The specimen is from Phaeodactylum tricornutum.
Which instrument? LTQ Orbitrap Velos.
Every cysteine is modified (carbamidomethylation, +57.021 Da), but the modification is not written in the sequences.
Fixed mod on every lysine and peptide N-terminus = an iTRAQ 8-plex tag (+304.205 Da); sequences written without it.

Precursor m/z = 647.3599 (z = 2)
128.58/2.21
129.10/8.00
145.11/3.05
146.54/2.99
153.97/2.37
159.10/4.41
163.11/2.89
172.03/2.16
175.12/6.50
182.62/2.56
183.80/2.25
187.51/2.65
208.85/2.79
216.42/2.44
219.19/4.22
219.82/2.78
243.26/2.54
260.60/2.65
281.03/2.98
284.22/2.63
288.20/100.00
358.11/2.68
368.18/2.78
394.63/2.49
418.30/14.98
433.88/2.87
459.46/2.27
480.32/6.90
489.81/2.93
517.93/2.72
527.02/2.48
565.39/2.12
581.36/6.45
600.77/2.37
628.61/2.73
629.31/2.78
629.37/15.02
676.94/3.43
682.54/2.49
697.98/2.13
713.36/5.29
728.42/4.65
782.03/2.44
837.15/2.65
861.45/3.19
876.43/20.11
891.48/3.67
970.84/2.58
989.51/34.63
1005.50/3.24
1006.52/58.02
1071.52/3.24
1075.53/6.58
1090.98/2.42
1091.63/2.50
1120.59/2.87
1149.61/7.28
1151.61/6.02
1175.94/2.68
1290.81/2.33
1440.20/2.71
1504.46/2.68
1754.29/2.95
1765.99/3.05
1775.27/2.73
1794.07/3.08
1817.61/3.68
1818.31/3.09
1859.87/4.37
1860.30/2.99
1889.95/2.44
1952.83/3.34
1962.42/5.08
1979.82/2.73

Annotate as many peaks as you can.
175.12 y1
288.20 y2
713.36 y5
876.43 y6
418.30 b1
581.36 b2
728.42 b3
891.48 b4
1006.52 b5

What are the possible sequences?
LYFYDLR
Probability correct: 99%

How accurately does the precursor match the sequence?
Taking 647.3609 as the calculated m/z, the error equals -1.5 ppm.

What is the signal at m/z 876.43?
That's y6 at m/z 876.43, in other words the last 6 residues (YFYDLR), charge 1+.